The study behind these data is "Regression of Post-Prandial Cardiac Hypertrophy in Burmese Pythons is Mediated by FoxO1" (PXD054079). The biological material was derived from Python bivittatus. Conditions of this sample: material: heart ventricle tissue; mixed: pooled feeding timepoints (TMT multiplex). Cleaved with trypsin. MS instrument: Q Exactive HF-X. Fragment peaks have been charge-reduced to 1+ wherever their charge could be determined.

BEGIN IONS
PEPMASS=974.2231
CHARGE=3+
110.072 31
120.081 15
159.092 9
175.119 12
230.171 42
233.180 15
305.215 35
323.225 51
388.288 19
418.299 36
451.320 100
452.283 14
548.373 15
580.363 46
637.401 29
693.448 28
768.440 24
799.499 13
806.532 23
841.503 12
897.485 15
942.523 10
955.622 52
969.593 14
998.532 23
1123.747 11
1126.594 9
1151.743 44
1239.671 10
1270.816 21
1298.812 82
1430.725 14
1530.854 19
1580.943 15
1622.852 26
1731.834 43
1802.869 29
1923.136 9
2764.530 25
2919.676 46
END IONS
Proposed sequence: (+304.21)-FAK(+304.21)PVFPGQTLQTEMWK(+304.21)
Estimated confidence: 99%
Theoretical neutral mass: 2919.6502 Da | Error: -0.9 ppm | Matched intensity: 51% | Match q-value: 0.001 | From protein: Peroxisomal multifunctional enzyme type 2 (HSD17B4, A0A9F2N745) | Location: 564-580 | Species: Python bivittatus | Precursor neutral mass: 2919.647 Da | Residues whose order the peaks leave open: A2-K3, P4-V5, P7-Q9
Peak labels:
y1: 451.320
b6: 1298.812
b3: 955.622
b5: 1151.743
tag ion: 305.215
y2: 637.401
y11: 1622.852
y3: 768.440
y5: 998.532
a6: 1270.816
b9: 1580.943
imm(F): 120.081
y4: 897.485
b1: 452.283
b10^2: 841.503
a5: 1123.747
y7: 1239.671
b12: 1923.136
y6: 1126.594
imm(W): 159.092